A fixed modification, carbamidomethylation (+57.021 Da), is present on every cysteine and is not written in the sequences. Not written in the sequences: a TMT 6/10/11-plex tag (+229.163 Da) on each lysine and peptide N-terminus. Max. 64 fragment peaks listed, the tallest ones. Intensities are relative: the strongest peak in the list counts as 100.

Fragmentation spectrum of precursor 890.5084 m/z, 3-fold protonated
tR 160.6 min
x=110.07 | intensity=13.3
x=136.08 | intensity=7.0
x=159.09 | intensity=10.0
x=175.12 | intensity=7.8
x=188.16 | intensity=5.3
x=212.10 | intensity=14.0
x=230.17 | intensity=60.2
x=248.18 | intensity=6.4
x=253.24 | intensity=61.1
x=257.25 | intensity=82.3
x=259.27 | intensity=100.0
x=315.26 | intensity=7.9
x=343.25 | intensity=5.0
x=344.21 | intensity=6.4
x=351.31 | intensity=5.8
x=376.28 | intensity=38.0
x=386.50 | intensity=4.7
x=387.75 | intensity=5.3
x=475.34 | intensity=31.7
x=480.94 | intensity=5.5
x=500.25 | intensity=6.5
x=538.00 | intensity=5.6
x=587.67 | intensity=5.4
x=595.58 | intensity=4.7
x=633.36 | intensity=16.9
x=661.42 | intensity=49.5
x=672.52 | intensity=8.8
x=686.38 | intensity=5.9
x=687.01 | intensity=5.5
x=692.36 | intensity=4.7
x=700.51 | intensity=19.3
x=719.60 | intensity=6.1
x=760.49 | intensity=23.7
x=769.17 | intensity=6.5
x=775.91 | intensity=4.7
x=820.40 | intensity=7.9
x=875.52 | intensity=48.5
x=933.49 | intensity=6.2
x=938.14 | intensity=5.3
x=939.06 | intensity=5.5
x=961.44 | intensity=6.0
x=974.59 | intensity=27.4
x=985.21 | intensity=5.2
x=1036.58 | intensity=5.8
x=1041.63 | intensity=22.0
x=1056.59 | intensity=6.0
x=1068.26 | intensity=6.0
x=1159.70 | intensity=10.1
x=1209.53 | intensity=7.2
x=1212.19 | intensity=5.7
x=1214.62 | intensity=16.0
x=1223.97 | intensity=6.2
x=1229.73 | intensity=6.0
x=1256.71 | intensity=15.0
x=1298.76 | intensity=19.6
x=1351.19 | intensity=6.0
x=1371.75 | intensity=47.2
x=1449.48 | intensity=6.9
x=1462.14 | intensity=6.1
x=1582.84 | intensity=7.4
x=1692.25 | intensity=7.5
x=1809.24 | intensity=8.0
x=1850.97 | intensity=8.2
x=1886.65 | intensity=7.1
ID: LKPEDTNDPNIVDVWVK
Probability correct: 99%
Modified residues: only the fixed ones | Precursor mass error: -0.4 ppm | Share of listed intensity explained: 46% | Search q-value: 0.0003 | Source protein: DRBM domain-containing protein (MGAL_10B036641, A0A8B6D977) | Location: 713-729 | Organism: Mytilus galloprovincialis | Precursor neutral mass: 2668.503 Da
Explained peaks:
y1+ 376.28
y2+ 475.34
y3+ 661.42
y4+ 760.49
y5+ 875.52
y6+ 974.59
y9+ 1298.76
b1+ 343.25
b2+ 700.51
b5+ 1041.63
b7+ 1256.71
b8+ 1371.75
b8++ 686.38
b10+ 1582.84
a1+ 315.26
a2+ 672.52
int. VDVW 500.25
imm W 159.09
intact tag 230.17

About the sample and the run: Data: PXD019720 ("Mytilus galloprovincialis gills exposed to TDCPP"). The origin of the sample is Mytilus galloprovincialis. Conditions of this sample: run type: fraction series; material: gills; mixed conditions: control, solvent control (acetone) and TDCPP 10 µg/L at 7 and 28 days; extract: high pH reversed-phase peptide fraction; fraction: fraction 5. Digestion enzyme: trypsin. Recorded on LTQ Orbitrap Elite.